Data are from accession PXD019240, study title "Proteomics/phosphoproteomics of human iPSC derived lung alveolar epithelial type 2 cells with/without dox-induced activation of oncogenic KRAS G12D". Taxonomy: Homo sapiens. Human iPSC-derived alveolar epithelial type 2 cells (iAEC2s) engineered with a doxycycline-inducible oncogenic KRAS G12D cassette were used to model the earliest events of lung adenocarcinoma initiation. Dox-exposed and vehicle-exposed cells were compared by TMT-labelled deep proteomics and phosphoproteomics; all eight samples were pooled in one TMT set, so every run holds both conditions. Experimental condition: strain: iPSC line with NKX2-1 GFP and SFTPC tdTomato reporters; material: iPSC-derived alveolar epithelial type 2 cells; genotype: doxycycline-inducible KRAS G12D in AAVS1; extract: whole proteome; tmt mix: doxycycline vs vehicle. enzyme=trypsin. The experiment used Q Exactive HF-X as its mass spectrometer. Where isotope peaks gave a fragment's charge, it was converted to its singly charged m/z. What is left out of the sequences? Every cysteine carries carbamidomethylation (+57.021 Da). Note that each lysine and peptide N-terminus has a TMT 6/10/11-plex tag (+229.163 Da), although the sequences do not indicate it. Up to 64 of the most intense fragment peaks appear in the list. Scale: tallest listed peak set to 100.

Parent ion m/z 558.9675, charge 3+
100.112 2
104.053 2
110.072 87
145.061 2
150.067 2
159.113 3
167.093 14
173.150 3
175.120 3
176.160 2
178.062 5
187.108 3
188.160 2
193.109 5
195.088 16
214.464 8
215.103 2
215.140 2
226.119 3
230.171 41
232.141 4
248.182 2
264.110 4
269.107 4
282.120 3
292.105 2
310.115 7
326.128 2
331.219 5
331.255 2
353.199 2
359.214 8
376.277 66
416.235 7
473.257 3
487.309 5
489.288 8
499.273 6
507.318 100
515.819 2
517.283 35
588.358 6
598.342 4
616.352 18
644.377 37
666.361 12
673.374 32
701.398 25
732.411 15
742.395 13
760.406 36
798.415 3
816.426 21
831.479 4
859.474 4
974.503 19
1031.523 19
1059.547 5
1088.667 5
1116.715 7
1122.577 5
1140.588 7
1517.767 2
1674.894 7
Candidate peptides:
- EGTVGSVDGHMK (secure, 99%)
Modifications: only the fixed ones
Formula: C65[13C]8H121N17[15N]2O23S
Theoretical neutral mass: 1673.8813 Da
Precursor error: -0.3 ppm
Bond coverage: 11 of 11
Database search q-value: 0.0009
From protein: DNA-directed RNA polymerase III subunit RPC6 (POLR3F, Q9H1D9)
Protein positions: 257-268
Species: Homo sapiens
Neutral mass: 1673.881 Da
Order not shown by the fragments: none
Peak annotations:
104.053  imm(M)
110.072  imm(H)
145.061  int GS
159.113  int SV-CO
167.093  int GH-CO
187.108  int SV
195.088  int GH
215.103  int VD
230.171  tag ion
269.107  int HM
310.115  int DGH
326.128  int GHM
331.219  a1
359.214  b1
376.277  y1
416.235  b2
489.288  a3
499.273  b3-H2O
507.318  y2
517.283  b3
588.358  a4
598.342  b4-H2O
616.352  b4
644.377  y3
673.374  b5
701.398  y4
732.411  a6
742.395  b6-H2O
760.406  b6
798.415  y5-H2O
816.426  y5
831.479  a7
859.474  b7
974.503  b8
1031.523  b9
1059.547  y8
1674.894  precursor